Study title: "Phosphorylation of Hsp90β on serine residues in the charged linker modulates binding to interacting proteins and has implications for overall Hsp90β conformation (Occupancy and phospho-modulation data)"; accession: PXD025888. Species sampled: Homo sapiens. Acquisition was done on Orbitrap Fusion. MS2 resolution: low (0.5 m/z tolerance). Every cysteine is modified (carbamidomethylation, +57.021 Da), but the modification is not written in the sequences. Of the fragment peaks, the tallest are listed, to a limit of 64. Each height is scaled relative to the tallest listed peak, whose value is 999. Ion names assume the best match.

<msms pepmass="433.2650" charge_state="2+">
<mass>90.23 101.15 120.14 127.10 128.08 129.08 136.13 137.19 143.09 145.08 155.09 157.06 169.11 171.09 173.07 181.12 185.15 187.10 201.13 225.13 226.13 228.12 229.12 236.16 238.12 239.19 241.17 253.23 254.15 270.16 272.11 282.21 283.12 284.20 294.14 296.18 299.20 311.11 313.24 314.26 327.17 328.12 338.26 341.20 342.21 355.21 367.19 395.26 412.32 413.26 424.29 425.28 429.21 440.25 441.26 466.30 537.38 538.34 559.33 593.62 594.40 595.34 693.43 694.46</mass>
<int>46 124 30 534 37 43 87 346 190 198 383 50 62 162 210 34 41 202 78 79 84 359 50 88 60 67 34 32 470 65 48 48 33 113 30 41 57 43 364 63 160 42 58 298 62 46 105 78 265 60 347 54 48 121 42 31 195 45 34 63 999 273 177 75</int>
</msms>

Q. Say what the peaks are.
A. y1 155.09, y2 254.15, y3 367.19, y5 537.38, y6 594.40, y7 693.43, b2 173.07, b3 272.11, y1-18 137.19, y2-18 236.16, b4-18 311.11, a2 145.08, y5 isotope 538.34, y6 isotope 595.34, y7 isotope 694.46

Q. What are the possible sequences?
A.
- GDVGLGLVK[+8.0142] (high)

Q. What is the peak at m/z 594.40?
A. Peak at m/z 594.40, assigned y6: the last 6 residues (GLGLVK), charge 1+.

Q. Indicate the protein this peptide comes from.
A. Staphylococcal nuclease domain-containing protein 1 (SND1, Q7KZF4), residues 849 to 857.